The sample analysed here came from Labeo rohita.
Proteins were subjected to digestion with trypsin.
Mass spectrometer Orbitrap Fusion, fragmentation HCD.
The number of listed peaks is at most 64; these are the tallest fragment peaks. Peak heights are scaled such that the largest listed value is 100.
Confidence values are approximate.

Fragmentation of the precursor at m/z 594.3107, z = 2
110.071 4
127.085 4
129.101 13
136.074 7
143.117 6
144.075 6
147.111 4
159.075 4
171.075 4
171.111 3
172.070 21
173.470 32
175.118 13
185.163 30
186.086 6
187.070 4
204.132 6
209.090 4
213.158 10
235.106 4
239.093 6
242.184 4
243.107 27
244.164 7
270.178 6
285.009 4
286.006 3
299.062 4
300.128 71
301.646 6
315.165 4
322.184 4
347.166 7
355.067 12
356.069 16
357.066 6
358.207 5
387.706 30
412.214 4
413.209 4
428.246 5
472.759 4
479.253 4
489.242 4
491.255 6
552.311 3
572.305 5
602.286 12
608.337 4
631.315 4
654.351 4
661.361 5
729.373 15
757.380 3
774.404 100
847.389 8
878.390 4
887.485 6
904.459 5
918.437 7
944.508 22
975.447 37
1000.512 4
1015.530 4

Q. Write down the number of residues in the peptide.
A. It has 11 residues.

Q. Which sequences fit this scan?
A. VLGATDC[Carbamidomethyl]LNPK, 99%

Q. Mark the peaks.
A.
  147.111 y1
  244.164 y2
  358.207 y3
  631.315 y5
  847.389 y7
  975.447 y9
  213.158 b2
  270.178 b3
  129.101 y1-H2O
  185.163 a2
  242.184 a3